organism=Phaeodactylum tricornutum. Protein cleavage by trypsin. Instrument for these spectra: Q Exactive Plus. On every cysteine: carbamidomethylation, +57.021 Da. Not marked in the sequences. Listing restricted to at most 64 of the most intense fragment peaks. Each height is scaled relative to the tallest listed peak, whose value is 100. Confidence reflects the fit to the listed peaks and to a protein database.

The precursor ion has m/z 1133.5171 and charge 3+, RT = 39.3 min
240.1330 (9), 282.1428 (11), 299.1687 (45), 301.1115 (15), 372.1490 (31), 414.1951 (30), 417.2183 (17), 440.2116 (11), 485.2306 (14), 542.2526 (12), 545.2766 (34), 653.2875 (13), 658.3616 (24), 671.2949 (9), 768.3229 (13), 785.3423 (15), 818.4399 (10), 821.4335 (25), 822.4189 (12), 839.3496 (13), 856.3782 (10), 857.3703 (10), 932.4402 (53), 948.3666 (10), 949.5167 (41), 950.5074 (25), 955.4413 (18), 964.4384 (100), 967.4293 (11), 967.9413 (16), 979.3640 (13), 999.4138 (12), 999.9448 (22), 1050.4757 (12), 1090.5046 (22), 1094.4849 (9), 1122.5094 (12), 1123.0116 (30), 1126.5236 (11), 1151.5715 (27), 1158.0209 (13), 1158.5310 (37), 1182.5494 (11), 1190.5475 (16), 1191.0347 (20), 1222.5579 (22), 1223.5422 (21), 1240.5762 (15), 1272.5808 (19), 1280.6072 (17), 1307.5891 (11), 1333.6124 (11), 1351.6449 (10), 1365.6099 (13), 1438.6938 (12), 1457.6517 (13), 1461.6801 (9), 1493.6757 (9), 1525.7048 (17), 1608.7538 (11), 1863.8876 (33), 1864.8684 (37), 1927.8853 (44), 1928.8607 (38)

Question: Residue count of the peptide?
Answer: Residue count: 33.

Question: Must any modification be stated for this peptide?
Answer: Yes. Mods: oxidation on M20.

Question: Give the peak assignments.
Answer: 282.1428 is b3-NH3, 299.1687 is b3, 301.1115 is internal GQD, 372.1490 is internal DAGQ, 414.1951 is b4, 417.2183 is y3, 485.2306 is b5, 542.2526 is b6, 545.2766 is y4, 653.2875 is b7-NH3, 658.3616 is y5, 768.3229 is b8-NH3, 785.3423 is b8, 821.4335 is y6, 839.3496 is b9-NH3, 856.3782 is b9, 932.4402 is y17-CH4SO 2+, 949.5167 is y7, 955.4413 is b10, 964.4384 is y17 2+, 999.9448 is y18 2+, 1050.4757 is y19 2+, 1090.5046 is y21-CH4SO 2+, 1122.5094 is y21 2+, 1123.0116 is y21 2+ 13C, 1151.5715 is y9, 1158.0209 is y22 2+, 1190.5475 is y23-CH4SO 2+, 1222.5579 is y23 2+, 1280.6072 is y10, 1307.5891 is y25 2+, 1351.6449 is y11, 1438.6938 is y12, 1457.6517 is y28 2+, 1525.7048 is y13, 1608.7538 is y14-CH4SO, 1927.8853 is y17

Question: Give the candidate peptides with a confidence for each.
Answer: NALDAGQDAVEAGSTAPGTM[Oxidation]SSAESDKYIQNQR
Match confidence: 99%